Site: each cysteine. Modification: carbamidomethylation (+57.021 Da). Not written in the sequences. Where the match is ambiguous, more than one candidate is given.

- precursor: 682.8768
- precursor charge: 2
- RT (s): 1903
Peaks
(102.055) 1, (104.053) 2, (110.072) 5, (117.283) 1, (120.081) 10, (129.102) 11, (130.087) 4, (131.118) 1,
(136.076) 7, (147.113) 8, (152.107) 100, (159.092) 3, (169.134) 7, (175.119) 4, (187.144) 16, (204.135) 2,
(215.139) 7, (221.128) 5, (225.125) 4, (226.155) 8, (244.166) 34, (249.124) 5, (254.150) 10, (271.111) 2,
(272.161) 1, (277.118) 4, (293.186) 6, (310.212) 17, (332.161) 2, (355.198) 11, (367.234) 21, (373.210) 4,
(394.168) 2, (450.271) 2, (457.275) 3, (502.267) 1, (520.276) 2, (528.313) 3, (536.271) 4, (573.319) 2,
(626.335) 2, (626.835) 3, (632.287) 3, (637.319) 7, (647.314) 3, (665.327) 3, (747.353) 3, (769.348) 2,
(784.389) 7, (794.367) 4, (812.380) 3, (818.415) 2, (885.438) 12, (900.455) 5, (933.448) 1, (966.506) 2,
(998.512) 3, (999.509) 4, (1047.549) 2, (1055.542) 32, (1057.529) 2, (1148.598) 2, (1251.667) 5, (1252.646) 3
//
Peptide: IK(cr)GLTFTYEPK
Match confidence: fairly high
Modified residues: crotonylation on K2; Calculated monoisotopic mass: 1363.7388 Da; Precursor error: +0.2 ppm; Matched intensity: 58%; Backbone bonds with an ion: 10 of 10; Protein: Tryptophanase (tnaA, Q8XB34); Location: 449-459; Peptide ends: one end was not made by the enzyme; Residues the ladder does not order: none
Annotation: 102.055: imm(E) | 120.081: imm(F) | 129.102: y1-H2O | 130.087: y1-NH3 | 136.076: imm(Y) | 147.113: y1 | 187.144: int LT-CO | 215.139: int LT | 221.128: int TF-CO | 226.155: y2-H2O | 244.166: y2 | 249.124: int TF | 254.150: int K(cr)G | 272.161: int GLT | 293.186: b2-NH3 | 310.212: b2 | 355.198: y3-H2O | 367.234: b3 | 373.210: y3 | 536.271: y4 | 626.335: y10^2 | 626.835: y10^2 iso1 | 637.319: y5 | 784.389: y6 | 885.438: y7 | 998.512: y8 | 999.509: y8 iso1 | 1055.542: y9 | 1251.667: y10

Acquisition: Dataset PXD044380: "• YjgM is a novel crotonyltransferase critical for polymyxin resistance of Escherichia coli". Sample origin: Escherichia coli. Conditions of this sample: material: whole-cell protein; genotype: wild type; extract: crotonyl-lysine peptide enrichment. Digested with trypsin. Which instrument and fragmentation? Q Exactive and HCD.